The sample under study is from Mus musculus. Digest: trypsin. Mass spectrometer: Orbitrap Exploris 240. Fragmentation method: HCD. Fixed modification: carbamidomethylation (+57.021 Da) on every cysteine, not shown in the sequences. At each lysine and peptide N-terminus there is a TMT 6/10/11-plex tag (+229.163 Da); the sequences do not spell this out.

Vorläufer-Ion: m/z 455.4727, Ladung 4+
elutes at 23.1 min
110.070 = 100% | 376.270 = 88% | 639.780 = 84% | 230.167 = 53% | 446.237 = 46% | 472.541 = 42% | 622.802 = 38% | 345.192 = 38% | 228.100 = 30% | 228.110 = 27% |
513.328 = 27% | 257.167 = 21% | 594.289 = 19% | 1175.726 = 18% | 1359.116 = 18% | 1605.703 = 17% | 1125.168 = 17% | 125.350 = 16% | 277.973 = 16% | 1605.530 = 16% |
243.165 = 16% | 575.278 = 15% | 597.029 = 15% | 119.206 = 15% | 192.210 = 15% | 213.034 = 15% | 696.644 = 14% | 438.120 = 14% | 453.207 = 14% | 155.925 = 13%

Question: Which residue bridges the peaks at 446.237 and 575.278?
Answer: The gap equals 129.041 and corresponds to glutamate (E), which has a residue mass of 129.043.

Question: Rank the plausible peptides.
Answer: DTEGCDRGWHK
Reliability: 0.99

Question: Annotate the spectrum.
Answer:
| m/z | ion |
|---|---|
| 110.070 | imm(H) |
| 230.167 | intact tag |
| 257.167 | y(2)++ |
| 345.192 | b(1) |
| 376.270 | y(1) |
| 446.237 | b(2) |
| 513.328 | y(2) |
| 575.278 | b(3) |
| 594.289 | y(7)++ |
| 622.802 | y(8)++ |

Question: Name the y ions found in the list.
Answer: y1, y2, y7 and y8.

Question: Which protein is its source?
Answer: Neurocan core protein (Ncan, P55066), residues 1036 to 1046.